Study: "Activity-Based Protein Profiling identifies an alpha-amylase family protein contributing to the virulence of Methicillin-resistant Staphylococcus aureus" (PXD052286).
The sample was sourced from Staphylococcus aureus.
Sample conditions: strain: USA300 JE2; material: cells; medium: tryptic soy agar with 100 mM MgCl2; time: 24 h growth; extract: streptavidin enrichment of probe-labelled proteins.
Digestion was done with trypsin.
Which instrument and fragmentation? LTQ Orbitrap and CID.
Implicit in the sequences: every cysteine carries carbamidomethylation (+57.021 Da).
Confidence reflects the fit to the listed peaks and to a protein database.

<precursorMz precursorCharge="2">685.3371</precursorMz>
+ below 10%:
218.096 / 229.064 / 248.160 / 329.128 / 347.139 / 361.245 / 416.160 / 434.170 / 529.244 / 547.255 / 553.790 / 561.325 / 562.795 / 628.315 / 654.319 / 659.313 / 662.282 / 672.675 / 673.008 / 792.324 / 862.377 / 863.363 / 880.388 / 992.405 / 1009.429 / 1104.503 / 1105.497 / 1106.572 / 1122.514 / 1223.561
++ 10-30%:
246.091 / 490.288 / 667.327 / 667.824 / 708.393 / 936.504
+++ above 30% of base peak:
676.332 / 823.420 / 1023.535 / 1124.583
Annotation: 676.33 = p-H2O²⁺; 1124.58 = y10; 1023.54 = y9; 823.42 = y7; 936.50 = y8; 490.29 = y4; 246.09 = b2; 708.39 = y6; 561.33 = y5; 529.24 = b5-H2O; 1122.51 = b10; 347.14 = b3; 880.39 = b8; 1009.43 = b9; 547.26 = b5; 662.28 = b6; 218.10 = a2; 416.16 = b4-H2O; 1223.56 = b11; 361.25 = y3; 863.36 = b8-NH3; 553.79 = y10-H2O²⁺; 628.32 = y11²⁺; 562.80 = y10²⁺; 1106.57 = y10-H2O; 1105.50 = b10-NH3; 992.41 = b9-NH3; 229.06 = b2-NH3; 248.16 = y2; 792.32 = b7-NH3; 329.13 = b3-H2O; 1104.50 = b10-H2O; 862.38 = b8-H2O; 434.17 = b4
Candidate sequences:
1. NMTSLDFAEITK: 99%
Mods: none
Precursor error: +0.1 ppm
Bond coverage: 11 of 11
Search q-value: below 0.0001
Protein: Large ribosomal subunit protein uL2 (rplB, P60431)
Taxon: Staphylococcus aureus
Observed mass: 1368.660 Da